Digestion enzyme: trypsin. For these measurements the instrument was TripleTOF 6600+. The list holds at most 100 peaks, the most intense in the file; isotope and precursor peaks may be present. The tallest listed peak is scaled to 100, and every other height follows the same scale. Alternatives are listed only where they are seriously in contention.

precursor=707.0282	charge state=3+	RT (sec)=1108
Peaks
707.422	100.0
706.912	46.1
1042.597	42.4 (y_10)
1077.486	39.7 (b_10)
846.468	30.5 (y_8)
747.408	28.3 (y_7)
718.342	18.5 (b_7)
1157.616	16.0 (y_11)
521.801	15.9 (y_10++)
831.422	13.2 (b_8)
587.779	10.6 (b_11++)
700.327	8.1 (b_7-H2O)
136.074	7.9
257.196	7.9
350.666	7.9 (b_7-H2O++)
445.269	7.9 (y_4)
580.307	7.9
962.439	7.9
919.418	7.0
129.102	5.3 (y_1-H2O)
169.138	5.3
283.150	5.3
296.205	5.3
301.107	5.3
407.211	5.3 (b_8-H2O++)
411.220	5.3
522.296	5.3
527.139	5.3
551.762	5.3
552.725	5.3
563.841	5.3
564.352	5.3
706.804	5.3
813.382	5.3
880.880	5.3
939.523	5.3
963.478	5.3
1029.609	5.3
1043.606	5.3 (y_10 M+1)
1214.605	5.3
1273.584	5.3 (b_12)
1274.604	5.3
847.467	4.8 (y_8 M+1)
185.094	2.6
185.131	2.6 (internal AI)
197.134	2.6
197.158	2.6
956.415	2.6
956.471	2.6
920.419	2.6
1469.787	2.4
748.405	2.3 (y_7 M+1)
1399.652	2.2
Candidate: SASKDQTIMDPVVNTSNAIK 90%
PTMs: none; Calculated mass: 2118.0627 Da; Precursor error: +0.0 ppm; Cleavages seen: 8 of 19; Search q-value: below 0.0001; Measured neutral mass: 2118.063 Da; Order taken from the database: S1-T7, N14-S16, N17-K20